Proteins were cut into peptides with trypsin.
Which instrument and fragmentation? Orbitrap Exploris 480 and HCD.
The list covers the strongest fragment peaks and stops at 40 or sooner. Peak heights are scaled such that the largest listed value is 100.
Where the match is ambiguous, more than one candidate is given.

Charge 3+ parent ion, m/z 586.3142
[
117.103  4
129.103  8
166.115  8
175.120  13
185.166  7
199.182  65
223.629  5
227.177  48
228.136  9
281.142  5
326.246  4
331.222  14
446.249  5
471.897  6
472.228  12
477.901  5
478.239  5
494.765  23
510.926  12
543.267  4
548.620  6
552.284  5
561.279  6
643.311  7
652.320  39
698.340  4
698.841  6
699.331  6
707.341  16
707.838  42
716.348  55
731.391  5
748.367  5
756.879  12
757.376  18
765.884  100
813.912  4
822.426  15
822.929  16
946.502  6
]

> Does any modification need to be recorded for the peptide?
None to report.

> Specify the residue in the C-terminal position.
R, that is, arginine.

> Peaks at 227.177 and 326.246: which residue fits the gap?
Peak-to-peak difference 99.069; matches valine (V), residue mass 99.068.

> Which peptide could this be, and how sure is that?
LLVQEADKIADDDRR, probability 99%

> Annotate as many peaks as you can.
166.115 [y2++], 175.120 [y1], 199.182 [a2], 223.629 [y3++], 227.177 [b2], 228.136 [internal-VQ], 281.142 [y4++], 326.246 [b3], 331.222 [y2], 446.249 [y3], 477.901 [y12+++], 478.239 [y12+++ isotope], 494.765 [y8++], 510.926 [y13+++], 543.267 [y4-H2O], 548.620 [y14+++], 552.284 [y9++], 561.279 [y4], 643.311 [y11-H2O++], 652.320 [y11++], 707.341 [y12-H2O++], 707.838 [y12-NH3++], 716.348 [y12++], 756.879 [y13-H2O++], 757.376 [y13-NH3++], 765.884 [y13++], 813.912 [y14-NH3++], 822.426 [y14++], 822.929 [y14++ isotope]